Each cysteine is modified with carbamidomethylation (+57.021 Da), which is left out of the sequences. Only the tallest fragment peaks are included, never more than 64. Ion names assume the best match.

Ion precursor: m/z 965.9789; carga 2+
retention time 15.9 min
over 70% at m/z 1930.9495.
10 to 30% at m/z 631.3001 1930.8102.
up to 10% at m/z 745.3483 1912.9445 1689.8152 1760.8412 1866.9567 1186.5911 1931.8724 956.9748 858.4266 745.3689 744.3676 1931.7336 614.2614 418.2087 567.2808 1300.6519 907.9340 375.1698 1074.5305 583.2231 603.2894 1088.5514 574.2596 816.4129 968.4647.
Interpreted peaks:
y5 631.3001
y6 745.3483
y7 858.4266
y15 1689.8152
y16 1760.8412
b8 744.3676
b13 1300.6519
y17-NH3(2+) 907.9340
b7-NH3 614.2614
p-H2O(2+) 956.9748
p 1930.9495
Proposed sequence: VAAGM(+15.99)GQITEVINPEETR
Confidence in the match: fairly high, 90%
Modifications: oxidation on M5 | Monoisotopic mass: 1929.9466 Da | Error: -1.7 ppm | Intensity explained: 74% | Bond coverage: 6 of 17 | Protein match: Carboxyl transferase (Amuc_0201, B2UM96) | Organism: Akkermansia muciniphila | Precursor neutral mass: 1929.943 Da | Order not shown by the fragments: V1-A2, G4-I8, T9-V11, P14-R18

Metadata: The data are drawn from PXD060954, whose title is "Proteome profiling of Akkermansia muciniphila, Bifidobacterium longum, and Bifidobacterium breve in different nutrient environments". The sample was obtained from Akkermansia muciniphila ATCC BAA-835. The study asks how glycans shape growth and protein expression of Akkermansia muciniphila, Bifidobacterium breve and Bifidobacterium longum in monoculture and pairwise co-culture. Cultures were grown anaerobically for 24 h in BHI base medium alone or with glucose + N-acetylglucosamine, mucin or arabinoxylan, with three biological replicates each, and analysed by label-free proteomics. Protease for the digest: trypsin. Which instrument? timsTOF Pro.